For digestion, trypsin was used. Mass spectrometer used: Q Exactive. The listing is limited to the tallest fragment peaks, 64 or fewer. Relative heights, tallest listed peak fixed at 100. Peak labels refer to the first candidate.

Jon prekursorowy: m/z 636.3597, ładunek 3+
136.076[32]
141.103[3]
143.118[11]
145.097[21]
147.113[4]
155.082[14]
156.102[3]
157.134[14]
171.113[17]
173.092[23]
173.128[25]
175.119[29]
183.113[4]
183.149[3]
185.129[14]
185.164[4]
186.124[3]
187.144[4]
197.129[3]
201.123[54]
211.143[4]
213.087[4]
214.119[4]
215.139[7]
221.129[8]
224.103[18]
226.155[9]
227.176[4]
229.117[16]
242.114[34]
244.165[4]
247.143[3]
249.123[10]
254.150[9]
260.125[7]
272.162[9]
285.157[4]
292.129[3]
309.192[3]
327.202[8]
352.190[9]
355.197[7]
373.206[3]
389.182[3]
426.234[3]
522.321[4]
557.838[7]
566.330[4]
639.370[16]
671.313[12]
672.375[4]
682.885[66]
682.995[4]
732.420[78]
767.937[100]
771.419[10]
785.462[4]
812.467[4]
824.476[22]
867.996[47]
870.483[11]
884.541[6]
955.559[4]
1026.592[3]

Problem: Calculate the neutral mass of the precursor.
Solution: The neutral mass is 1906.057 Da, from (m/z − 1.00728) × 3.

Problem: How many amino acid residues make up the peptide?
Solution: It contains 19 residues.

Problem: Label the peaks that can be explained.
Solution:
175.119  y1
522.321  y10(2+)
557.838  y11(2+)
639.370  y12(2+)
682.885  y13(2+)
732.420  y14(2+)
767.937  y15(2+)
824.476  y16(2+)
867.996  y17(2+)
173.092  b2
260.125  b3
373.206  b4
672.375  y6-17
785.462  y7-17
955.559  y9-17
155.082  b2-18
242.114  b3-18
355.197  b4-18
426.234  b5-18
145.097  a2
143.118  int(AV-28)
157.134  int(LA-28)
171.113  int(AV)
173.128  int(SL-28)
183.113  int(SL-18)
185.129  int(LA)
201.123  int(SL)
214.119  int(AAA)
254.150  int(SLA-18)
272.162  int(SLA)
136.076  Y immonium

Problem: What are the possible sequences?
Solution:
  ATSLAVSYAAAVLSATVRR (very high, 99%)

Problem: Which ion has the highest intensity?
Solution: m/z 767.937 is y15(2+): the last 15 residues (AVSYAAAVLSATVRR), charge 2+.